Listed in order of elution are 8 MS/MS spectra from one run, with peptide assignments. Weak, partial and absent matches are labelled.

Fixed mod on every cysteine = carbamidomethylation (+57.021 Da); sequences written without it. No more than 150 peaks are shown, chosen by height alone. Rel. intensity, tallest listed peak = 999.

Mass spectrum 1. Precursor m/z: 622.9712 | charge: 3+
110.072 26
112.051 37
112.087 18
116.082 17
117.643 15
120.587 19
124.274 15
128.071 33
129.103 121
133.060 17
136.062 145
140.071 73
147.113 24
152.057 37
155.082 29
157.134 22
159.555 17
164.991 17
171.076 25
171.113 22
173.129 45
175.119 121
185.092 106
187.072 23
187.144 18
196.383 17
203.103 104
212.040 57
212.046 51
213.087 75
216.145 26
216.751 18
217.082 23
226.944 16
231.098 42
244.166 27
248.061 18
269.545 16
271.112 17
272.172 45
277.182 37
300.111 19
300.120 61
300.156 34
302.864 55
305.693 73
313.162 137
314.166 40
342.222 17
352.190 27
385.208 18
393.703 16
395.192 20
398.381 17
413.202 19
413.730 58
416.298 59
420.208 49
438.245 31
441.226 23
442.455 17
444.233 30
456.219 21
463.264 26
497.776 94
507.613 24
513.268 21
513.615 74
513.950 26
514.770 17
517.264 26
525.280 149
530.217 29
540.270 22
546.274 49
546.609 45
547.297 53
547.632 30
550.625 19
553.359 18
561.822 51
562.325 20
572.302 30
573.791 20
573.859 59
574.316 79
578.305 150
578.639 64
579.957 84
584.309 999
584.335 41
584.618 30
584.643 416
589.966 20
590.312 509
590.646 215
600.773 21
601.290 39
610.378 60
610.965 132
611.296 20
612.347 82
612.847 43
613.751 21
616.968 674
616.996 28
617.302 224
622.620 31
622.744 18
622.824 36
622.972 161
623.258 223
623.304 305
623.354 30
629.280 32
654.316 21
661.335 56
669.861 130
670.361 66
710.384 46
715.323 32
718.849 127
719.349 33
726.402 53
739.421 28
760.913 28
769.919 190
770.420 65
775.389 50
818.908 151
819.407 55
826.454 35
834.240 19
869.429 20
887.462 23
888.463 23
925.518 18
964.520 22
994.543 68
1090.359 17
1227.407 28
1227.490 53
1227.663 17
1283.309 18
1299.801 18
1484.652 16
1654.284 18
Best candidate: ETSLDTKS[+79.9663]VSEGHLKR
Certainty: 99%
Interpreted peaks:
110.072 → imm H
112.087 → imm R-NH3
175.119 → y1
187.072 → int EG
203.103 → a2
213.087 → b2-H2O
217.082 → int DT
231.098 → b2
277.182 → y4 2+
300.120 → b3-H2O
305.693 → y5 2+
413.202 → b4-H2O
413.730 → y7 2+
416.298 → y3
463.264 → y8 2+
497.776 → y9-H3PO4 2+
517.264 → y13 3+
546.274 → y14 3+
546.609 → y14 3+ 13C
553.359 → y4
561.822 → y10-H3PO4 2+
562.325 → y10-H3PO4 2+ 13C
579.957 → y15 3+
590.312 → p-H3PO4 3+
590.646 → p-H3PO4 3+ 13C
610.378 → y5
612.347 → y11-H3PO4 2+
612.847 → y11-H3PO4 2+ 13C
616.968 → p-H2O 3+
617.302 → p-H2O 3+ 13C
622.972 → p 3+
623.304 → p 3+ 13C
629.280 → b6-H2O
661.335 → y11 2+
669.861 → y12-H3PO4 2+
670.361 → y12-H3PO4 2+ 13C
718.849 → y12 2+
719.349 → y12 2+ 13C
726.402 → y13-H3PO4 2+
739.421 → y6
769.919 → y14-H3PO4 2+
770.420 → y14-H3PO4 2+ 13C
775.389 → b7
818.908 → y14 2+
819.407 → y14 2+ 13C
826.454 → y7
869.429 → y15 2+
925.518 → y8
994.543 → y9-H3PO4

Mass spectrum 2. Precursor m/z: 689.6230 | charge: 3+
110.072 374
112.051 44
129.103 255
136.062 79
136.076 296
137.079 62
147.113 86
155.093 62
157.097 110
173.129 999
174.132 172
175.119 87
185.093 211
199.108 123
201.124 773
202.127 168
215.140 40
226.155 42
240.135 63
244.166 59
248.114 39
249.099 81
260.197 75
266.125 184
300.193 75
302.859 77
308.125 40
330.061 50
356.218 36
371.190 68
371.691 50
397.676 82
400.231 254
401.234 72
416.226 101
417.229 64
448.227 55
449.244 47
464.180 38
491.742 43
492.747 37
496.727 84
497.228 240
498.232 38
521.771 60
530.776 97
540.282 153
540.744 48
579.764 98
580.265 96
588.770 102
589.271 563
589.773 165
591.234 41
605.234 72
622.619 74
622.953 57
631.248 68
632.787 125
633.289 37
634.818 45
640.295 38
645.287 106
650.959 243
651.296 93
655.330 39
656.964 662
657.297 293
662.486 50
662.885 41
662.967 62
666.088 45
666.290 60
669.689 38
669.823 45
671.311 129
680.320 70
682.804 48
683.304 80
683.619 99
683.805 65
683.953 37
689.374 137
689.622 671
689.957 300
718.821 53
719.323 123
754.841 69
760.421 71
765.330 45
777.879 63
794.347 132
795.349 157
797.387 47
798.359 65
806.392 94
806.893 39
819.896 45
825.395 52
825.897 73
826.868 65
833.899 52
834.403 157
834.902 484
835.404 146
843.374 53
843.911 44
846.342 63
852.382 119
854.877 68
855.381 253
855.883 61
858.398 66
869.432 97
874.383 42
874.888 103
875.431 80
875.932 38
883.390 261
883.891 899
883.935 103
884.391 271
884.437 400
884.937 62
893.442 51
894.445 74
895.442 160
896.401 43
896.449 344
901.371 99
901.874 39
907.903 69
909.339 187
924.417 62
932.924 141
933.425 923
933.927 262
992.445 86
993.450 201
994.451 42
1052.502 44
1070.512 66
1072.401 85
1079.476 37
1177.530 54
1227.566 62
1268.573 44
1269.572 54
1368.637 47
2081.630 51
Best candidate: HQYSDYDYHS[+79.9663]SSEKLK
Certainty: 40%
Alternatives: HQYSDYDYHSSS[+79.9663]EKLK 25%; HQYSDYDYHSS[+79.9663]SEKLK 20%
Interpreted peaks under the best match:
110.072 → imm H
129.103 → y1-H2O
136.076 → imm Y
137.079 → imm Y 13C
147.113 → y1
248.114 → b2-H2O
249.099 → b2-NH3
260.197 → y2
266.125 → b2
449.244 → y8-H3PO4 2+
530.776 → y9-H3PO4 2+
579.764 → y9 2+
580.265 → y9 2+ 13C
605.234 → b9 2+
631.248 → b5
656.964 → p-H3PO4 3+
657.297 → p-H3PO4 3+ 13C
669.823 → y11-H3PO4 2+
683.619 → p-H2O 3+
683.953 → p-H2O 3+ 13C
689.622 → p 3+
689.957 → p 3+ 13C
760.421 → y7-H3PO4
852.382 → y14-H3PO4 2+
858.398 → y7
901.371 → y14 2+
901.874 → y14 2+ 13C
909.339 → b7
1072.401 → b8

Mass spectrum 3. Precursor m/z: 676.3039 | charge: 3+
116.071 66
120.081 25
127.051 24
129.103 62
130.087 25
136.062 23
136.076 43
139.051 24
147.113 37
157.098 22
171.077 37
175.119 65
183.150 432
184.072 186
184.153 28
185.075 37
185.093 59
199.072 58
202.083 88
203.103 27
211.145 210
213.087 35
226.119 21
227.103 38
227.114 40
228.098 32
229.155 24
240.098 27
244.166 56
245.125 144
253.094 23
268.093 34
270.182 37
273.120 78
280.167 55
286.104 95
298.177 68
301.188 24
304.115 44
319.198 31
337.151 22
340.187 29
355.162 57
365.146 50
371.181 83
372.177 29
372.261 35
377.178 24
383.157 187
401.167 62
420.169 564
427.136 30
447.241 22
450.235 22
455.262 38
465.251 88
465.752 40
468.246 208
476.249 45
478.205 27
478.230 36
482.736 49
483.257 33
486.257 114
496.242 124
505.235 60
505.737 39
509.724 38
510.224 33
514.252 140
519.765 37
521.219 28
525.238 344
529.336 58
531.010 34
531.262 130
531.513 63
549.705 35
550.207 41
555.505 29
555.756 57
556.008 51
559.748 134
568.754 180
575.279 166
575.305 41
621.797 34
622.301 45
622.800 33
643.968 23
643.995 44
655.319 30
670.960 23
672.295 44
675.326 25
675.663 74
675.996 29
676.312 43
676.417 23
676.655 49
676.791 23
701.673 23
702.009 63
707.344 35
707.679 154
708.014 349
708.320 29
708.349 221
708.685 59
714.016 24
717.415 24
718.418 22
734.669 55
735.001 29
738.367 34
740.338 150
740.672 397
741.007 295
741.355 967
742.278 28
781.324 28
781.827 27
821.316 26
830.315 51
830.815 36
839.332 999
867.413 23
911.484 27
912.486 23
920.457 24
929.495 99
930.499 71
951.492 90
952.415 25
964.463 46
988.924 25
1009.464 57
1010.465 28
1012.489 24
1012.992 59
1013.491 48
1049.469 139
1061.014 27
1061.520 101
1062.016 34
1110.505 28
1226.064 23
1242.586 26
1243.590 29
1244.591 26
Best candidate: KSHSS[+79.9663]PS[+79.9663]LNPDTSPITAK
Certainty: 30%
Alternatives: KS[+79.9663]HSSPS[+79.9663]LNPDTSPITAK 15%; KS[+79.9663]HSS[+79.9663]PSLNPDTSPITAK 10%; KSHS[+79.9663]SPS[+79.9663]LNPDTSPITAK 10%; anything else 35%
Interpreted peaks under the best match:
129.103 → y1-H2O
130.087 → y1-NH3
147.113 → y1
301.188 → y3-H2O
304.115 → b5 2+
319.198 → y3
427.136 → b7-H2O 2+
465.251 → y9 2+
465.752 → y9 2+ 13C
529.336 → y5
549.705 → b9 2+
550.207 → b9 2+ 13C
717.415 → y7
718.418 → y7 13C
911.484 → y9-H2O
912.486 → y9-H2O 13C
929.495 → y9
930.499 → y9 13C

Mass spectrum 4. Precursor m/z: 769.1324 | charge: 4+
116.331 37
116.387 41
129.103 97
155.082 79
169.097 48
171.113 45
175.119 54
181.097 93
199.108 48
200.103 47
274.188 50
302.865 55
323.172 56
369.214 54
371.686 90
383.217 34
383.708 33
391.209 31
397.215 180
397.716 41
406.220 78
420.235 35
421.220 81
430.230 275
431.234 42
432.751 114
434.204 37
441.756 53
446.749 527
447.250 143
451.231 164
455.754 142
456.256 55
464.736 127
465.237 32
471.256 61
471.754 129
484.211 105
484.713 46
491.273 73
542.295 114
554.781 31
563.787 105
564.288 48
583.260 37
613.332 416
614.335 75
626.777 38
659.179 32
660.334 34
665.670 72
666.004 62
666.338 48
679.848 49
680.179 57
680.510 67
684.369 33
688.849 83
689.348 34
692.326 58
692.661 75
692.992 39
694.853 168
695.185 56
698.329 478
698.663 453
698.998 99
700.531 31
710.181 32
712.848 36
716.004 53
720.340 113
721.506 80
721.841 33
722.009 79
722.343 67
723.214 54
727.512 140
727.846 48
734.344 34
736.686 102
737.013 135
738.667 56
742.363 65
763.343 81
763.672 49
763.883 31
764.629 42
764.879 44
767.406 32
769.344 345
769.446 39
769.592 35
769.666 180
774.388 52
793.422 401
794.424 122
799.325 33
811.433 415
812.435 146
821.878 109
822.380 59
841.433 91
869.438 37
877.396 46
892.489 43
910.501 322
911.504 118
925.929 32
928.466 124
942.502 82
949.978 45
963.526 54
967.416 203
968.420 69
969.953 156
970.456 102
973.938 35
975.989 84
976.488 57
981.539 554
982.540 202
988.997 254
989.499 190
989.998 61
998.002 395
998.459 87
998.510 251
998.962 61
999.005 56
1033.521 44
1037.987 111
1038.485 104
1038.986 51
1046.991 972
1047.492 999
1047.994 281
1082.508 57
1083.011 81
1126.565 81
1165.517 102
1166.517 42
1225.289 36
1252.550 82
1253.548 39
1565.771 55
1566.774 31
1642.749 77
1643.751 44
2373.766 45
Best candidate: KAEAAAAPTVAPGPAQPGHVSPTPATTS[+79.9663]PGEK
Certainty: 55%
Alternatives: KAEAAAAPTVAPGPAQPGHVSPTPAT[+79.9663]TSPGEK 20%; KAEAAAAPTVAPGPAQPGHVSPTPATT[+79.9663]SPGEK 15%
Interpreted peaks under the best match:
129.103 → y1-H2O
155.082 → int PG
169.097 → int AP
171.113 → int VA
181.097 → int PT-H2O
199.108 → int PT
200.103 → int AQ
323.172 → int APGP
369.214 → int APTV
391.209 → int PGHV
397.215 → b9-H2O 2+
397.716 → b9-H2O 2+ 13C
406.220 → b9 2+
421.220 → int HVSP
430.230 → y4
431.234 → y4 13C
446.749 → b10-H2O 2+
447.250 → b10-H2O 2+ 13C
451.231 → int PGPAQ
455.754 → b10 2+
456.256 → b10 2+ 13C
471.256 → b5
484.211 → y9 2+
484.713 → y9 2+ 13C
491.273 → b11 2+
542.295 → b6
583.260 → y11 2+
613.332 → b7
614.335 → b7 13C
626.777 → y12 2+
698.329 → y21 3+
698.663 → y21 3+ 13C
698.998 → y21 3+ 13C2
764.629 → p-H2O 4+
764.879 → p-NH3 4+
793.422 → b18 2+
799.325 → y7
811.433 → b9
812.435 → b9 13C
821.878 → y16 2+
822.380 → y16 2+ 13C
869.438 → y9-H3PO4
877.396 → y17-NH3 2+
892.489 → b10-H2O
910.501 → b10
911.504 → b10 13C
963.526 → b11-H2O
967.416 → y9
968.420 → y9 13C
969.953 → y19 2+
970.456 → y19 2+ 13C
981.539 → b11
982.540 → b11 13C
998.002 → y21-H3PO4 2+
998.459 → y20 2+
998.510 → y21-H3PO4 2+ 13C
998.962 → y20 2+ 13C
999.005 → y21-H3PO4 2+ 13C2
1033.521 → y22-H3PO4 2+
1037.987 → y21-H2O 2+
1038.485 → y21-H2O 2+ 13C
1038.986 → y21-H2O 2+ 13C2
1046.991 → y21 2+
1047.492 → y21 2+ 13C
1047.994 → y21 2+ 13C2
1082.508 → y22 2+
1083.011 → y22 2+ 13C
1165.517 → y11
1166.517 → y11 13C
1252.550 → y12
1253.548 → y12 13C
1642.749 → y16
1643.751 → y16 13C

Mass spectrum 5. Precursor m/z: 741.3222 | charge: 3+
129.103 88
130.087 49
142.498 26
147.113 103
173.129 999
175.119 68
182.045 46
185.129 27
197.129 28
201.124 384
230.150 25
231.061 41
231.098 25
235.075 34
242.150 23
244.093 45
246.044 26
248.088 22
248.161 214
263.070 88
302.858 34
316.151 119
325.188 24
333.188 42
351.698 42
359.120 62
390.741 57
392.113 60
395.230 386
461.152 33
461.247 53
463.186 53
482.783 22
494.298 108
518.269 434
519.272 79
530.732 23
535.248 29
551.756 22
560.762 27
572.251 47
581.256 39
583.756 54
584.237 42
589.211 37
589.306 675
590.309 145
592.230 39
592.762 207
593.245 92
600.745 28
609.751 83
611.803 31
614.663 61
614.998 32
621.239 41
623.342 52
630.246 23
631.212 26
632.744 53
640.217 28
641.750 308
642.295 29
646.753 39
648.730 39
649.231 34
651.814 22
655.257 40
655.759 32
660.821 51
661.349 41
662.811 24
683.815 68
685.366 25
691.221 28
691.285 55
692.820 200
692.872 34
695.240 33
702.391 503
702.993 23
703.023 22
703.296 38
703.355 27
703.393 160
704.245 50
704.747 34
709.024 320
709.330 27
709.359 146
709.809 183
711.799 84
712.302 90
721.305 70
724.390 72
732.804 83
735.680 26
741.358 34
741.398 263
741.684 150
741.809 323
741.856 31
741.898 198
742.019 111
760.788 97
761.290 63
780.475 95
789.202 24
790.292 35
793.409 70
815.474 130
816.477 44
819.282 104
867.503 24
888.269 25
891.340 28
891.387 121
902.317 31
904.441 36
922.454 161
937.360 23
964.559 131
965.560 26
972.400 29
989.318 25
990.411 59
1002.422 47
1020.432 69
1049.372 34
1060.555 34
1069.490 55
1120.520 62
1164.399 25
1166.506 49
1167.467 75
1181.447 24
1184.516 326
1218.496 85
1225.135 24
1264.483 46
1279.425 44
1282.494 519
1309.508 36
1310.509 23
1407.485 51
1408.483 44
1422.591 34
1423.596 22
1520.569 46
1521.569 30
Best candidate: S[+79.9663]RTS[+79.9663]VQTEDDQLIAGQSAR
Certainty: 50%
Alternatives: S[+79.9663]RT[+79.9663]SVQTEDDQLIAGQSAR 30%; SRT[+79.9663]S[+79.9663]VQTEDDQLIAGQSAR 20%
Interpreted peaks under the best match:
175.119 → y1
242.150 → int IAG
333.188 → y3
351.698 → y7 2+
359.120 → int DDQ
461.152 → int TEDD
461.247 → y4
518.269 → y5
519.272 → y5 13C
589.306 → y6
590.309 → y6 13C
593.245 → b5-H3PO4
631.212 → b10-H2O 2+
640.217 → b10 2+
651.814 → y12 2+
655.257 → b11-H3PO4 2+
655.759 → b11-H3PO4 2+ 13C
685.366 → y7-NH3
691.221 → b5
695.240 → b11-H2O 2+
702.391 → y7
704.245 → b11 2+
704.747 → b11 2+ 13C
711.799 → b12-H3PO4 2+
712.302 → b12-H3PO4 2+ 13C
721.305 → b6-H3PO4
760.788 → b12 2+
761.290 → b12 2+ 13C
815.474 → y8
816.477 → y8 13C
819.282 → b6
902.317 → b7-H2O
1049.372 → b8
1164.399 → b9
1181.447 → b10-H3PO4
1279.425 → b10
1309.508 → b11-H3PO4
1310.509 → b11-H3PO4 13C
1407.485 → b11
1408.483 → b11 13C
1422.591 → b12-H3PO4
1423.596 → b12-H3PO4 13C
1520.569 → b12
1521.569 → b12 13C

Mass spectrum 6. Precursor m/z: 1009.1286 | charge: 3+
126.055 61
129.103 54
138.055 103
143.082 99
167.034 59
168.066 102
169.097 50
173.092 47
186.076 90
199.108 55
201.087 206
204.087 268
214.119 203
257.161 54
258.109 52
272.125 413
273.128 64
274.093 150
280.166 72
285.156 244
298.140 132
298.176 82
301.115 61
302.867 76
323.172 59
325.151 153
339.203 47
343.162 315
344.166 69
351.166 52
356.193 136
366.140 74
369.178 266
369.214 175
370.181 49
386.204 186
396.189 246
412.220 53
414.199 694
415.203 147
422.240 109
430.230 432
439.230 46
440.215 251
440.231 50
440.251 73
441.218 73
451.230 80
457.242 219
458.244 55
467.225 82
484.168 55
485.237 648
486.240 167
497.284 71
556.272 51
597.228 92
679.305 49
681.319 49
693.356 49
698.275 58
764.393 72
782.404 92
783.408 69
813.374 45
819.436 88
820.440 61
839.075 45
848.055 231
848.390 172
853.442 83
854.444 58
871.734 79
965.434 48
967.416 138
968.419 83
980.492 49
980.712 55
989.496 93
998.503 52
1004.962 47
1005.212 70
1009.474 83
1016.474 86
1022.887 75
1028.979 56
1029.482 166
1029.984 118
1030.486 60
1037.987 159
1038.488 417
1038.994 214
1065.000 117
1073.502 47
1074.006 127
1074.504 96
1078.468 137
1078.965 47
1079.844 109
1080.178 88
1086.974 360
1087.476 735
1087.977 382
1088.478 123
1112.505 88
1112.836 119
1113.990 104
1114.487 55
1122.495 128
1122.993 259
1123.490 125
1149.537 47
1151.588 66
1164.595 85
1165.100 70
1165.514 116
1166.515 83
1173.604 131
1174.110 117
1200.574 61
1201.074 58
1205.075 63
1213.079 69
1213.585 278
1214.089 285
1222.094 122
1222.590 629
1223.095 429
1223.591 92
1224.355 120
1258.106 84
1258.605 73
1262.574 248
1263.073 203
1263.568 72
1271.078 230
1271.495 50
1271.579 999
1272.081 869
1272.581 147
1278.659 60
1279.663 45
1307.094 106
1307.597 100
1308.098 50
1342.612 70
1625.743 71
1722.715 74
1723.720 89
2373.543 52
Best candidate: AEAAAAPTVAPGPAQPGHVS[+79.9663]PTPATTS[+79.9663]PGEK
Certainty: 85%
Alternatives: anything else 15%
Interpreted peaks:
129.103 → y1-H2O
173.092 → a2
201.087 → b2
214.119 → int AAA
272.125 → b3
273.128 → b3 13C
280.166 → int PTV-H2O
285.156 → int AAAA
298.176 → int PTV
323.172 → int APGP
325.151 → b4-H2O
343.162 → b4
344.166 → b4 13C
369.214 → int APTV
386.204 → a5
396.189 → b5-H2O
412.220 → y4-H2O
414.199 → b5
415.203 → b5 13C
430.230 → y4
451.230 → int PGPAQ
457.242 → a6
458.244 → a6 13C
467.225 → b6-H2O
485.237 → b6
486.240 → b6 13C
597.228 → y5
698.275 → y6
764.393 → b9-H2O
782.404 → b9
783.408 → b9 13C
853.442 → b10
854.444 → b10 13C
967.416 → y9
968.419 → y9 13C
1037.987 → y21-H3PO4 2+
1073.502 → y22-H3PO4 2+
1078.468 → y21-NH3 2+
1078.965 → y21-NH3 2+ 13C
1086.974 → y21 2+
1087.476 → y21 2+ 13C
1087.977 → y21 2+ 13C2
1088.478 → y21 2+ 13C3
1122.495 → y22 2+
1122.993 → y22 2+ 13C
1123.490 → y22 2+ 13C2
1165.514 → y11
1166.515 → y11 13C
1222.094 → y25-H3PO4 2+
1262.574 → y25-NH3 2+
1263.073 → y25-NH3 2+ 13C
1263.568 → y25-NH3 2+ 13C2
1271.078 → y25 2+
1722.715 → y16
1723.720 → y16 13C

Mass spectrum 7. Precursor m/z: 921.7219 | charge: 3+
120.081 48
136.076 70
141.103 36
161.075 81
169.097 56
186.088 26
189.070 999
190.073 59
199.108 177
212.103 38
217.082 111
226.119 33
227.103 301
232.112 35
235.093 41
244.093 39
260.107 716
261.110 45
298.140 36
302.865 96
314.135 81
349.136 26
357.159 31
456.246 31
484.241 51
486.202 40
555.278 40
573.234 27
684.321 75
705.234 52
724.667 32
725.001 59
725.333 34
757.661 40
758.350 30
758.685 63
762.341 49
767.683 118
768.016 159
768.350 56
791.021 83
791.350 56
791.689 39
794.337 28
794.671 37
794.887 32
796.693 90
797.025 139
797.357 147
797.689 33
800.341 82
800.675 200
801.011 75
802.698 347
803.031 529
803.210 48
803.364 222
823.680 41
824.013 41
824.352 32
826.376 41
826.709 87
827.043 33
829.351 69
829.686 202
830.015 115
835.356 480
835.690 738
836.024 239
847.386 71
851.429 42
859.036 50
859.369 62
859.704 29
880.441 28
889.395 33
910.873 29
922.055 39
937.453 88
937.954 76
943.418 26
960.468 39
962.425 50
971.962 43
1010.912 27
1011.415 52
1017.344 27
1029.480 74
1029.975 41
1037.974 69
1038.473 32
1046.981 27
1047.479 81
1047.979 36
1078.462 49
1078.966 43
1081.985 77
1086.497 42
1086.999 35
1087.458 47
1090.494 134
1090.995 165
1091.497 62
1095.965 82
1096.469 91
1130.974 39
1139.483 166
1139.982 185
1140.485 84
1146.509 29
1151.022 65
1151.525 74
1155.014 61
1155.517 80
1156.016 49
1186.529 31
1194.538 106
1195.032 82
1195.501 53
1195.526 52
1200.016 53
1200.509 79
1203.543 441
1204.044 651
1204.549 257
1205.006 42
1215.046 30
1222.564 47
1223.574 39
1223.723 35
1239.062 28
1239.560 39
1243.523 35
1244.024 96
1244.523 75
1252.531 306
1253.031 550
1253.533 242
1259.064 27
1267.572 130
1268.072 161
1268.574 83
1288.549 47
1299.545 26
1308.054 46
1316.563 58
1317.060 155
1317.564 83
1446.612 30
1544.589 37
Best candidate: MGAPESGLAEYLFDKHTLGDS[+79.9663]DNES
Certainty: 90%
Alternatives: MGAPESGLAEYLFDKHT[+79.9663]LGDSDNES 5%
Interpreted peaks under the best match:
120.081 → imm F
136.076 → imm Y
141.103 → int AP-CO
161.075 → a2
169.097 → int AP
189.070 → b2
190.073 → b2 13C
199.108 → int PE-CO
217.082 → y2-H2O
226.119 → int GAP
227.103 → int PE
232.112 → a3
235.093 → y2
244.093 → int NE
260.107 → b3
261.110 → b3 13C
298.140 → int APE
314.135 → int PES
349.136 → y3
357.159 → b4
484.241 → int PESGL
486.202 → b5
555.278 → int PESGLA
573.234 → b6
705.234 → y7-H3PO4
803.210 → y7
835.356 → y22 3+
835.690 → y22 3+ 13C
836.024 → y22 3+ 13C2
859.036 → y23 3+
859.369 → y23 3+ 13C
859.704 → y23 3+ 13C2
910.873 → y15 2+
943.418 → b10
1010.912 → y17 2+
1011.415 → y17 2+ 13C
1017.344 → y9
1046.981 → y19-H3PO4 2+
1087.458 → y19-NH3 2+
1090.494 → y20-H3PO4 2+
1090.995 → y20-H3PO4 2+ 13C
1091.497 → y20-H3PO4 2+ 13C2
1095.965 → y19 2+
1096.469 → y19 2+ 13C
1130.974 → y20-NH3 2+
1139.483 → y20 2+
1139.982 → y20 2+ 13C
1140.485 → y20 2+ 13C2
1155.014 → y21-H3PO4 2+
1155.517 → y21-H3PO4 2+ 13C
1156.016 → y21-H3PO4 2+ 13C2
1195.501 → y21-NH3 2+
1203.543 → y22-H3PO4 2+
1204.044 → y22-H3PO4 2+ 13C
1204.549 → y22-H3PO4 2+ 13C2
1239.062 → y23-H3PO4 2+
1239.560 → y23-H3PO4 2+ 13C
1243.523 → y22-H2O 2+
1244.024 → y22-NH3 2+
1244.523 → y22-NH3 2+ 13C
1252.531 → y22 2+
1253.031 → y22 2+ 13C
1253.533 → y22 2+ 13C2
1267.572 → y24-H3PO4 2+
1268.072 → y24-H3PO4 2+ 13C
1268.574 → y24-H3PO4 2+ 13C2
1299.545 → y12-H3PO4
1308.054 → y24-NH3 2+
1316.563 → y24 2+
1317.060 → y24 2+ 13C
1317.564 → y24 2+ 13C2
1446.612 → y13-H3PO4
1544.589 → y13

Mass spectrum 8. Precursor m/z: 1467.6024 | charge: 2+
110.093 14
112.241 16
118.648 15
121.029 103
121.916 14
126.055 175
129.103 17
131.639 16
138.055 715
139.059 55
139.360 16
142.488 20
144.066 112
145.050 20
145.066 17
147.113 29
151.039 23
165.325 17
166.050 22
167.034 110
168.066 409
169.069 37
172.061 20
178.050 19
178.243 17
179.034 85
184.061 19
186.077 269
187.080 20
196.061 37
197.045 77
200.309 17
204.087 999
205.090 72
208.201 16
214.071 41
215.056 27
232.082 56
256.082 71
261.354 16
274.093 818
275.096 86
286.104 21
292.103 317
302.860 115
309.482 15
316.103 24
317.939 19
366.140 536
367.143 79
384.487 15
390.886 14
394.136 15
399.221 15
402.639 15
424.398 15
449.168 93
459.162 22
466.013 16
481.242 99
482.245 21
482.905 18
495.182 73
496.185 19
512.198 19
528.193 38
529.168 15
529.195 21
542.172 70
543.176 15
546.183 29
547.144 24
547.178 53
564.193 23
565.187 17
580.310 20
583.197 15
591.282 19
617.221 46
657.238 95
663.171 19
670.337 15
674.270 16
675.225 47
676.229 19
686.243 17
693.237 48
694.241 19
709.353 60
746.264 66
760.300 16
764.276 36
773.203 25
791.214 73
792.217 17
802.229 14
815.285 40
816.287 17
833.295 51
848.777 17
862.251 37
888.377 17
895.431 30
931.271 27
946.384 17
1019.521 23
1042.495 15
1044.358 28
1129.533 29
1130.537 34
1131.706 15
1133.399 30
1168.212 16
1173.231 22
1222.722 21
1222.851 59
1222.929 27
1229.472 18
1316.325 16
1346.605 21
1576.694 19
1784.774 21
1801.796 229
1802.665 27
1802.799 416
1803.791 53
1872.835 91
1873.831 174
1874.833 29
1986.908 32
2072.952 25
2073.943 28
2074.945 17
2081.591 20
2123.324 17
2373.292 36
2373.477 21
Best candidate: [+42.0106]-S[+79.9663]SSYDEASLAPEETTDSFWEVGNYK
Certainty: 80%
Alternatives: [+42.0106]-SSS[+79.9663]YDEASLAPEETTDSFWEVGNYK 5%; anything else 15%
Interpreted peaks under the best match:
129.103 → y1-H2O
147.113 → y1
286.104 → b3-H3PO4
449.168 → b4-H3PO4
481.242 → y4
482.245 → y4 13C
547.144 → b4
564.193 → b5-H3PO4
580.310 → y5
693.237 → b6-H3PO4
694.241 → b6-H3PO4 13C
709.353 → y6
764.276 → b7-H3PO4
773.203 → b6-H2O
791.214 → b6
792.217 → b6 13C
862.251 → b7
895.431 → y7
931.271 → b8-H2O
1042.495 → y8
1044.358 → b9-H2O
1129.533 → y9
1130.537 → y9 13C
1133.399 → b10
1784.774 → y15-NH3
1801.796 → y15
1802.799 → y15 13C
1803.791 → y15 13C2
1872.835 → y16
1873.831 → y16 13C
1874.833 → y16 13C2
2072.952 → y18
2073.943 → y18 13C
2074.945 → y18 13C2

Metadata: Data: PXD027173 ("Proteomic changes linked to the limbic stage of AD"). Species sampled: Homo sapiens. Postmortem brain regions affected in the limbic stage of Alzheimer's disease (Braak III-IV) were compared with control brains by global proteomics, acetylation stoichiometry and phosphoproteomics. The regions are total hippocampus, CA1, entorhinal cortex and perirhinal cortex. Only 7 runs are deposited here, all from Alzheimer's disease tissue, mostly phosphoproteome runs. Recorded for this sample: material: brain tissue, entorhinal cortex; clinical group: Alzheimer's disease (Braak stage III-IV); extract: Fe(III)-IMAC phosphopeptide enrichment. The digest was prepared with trypsin. Acquired on Q Exactive HF with HCD.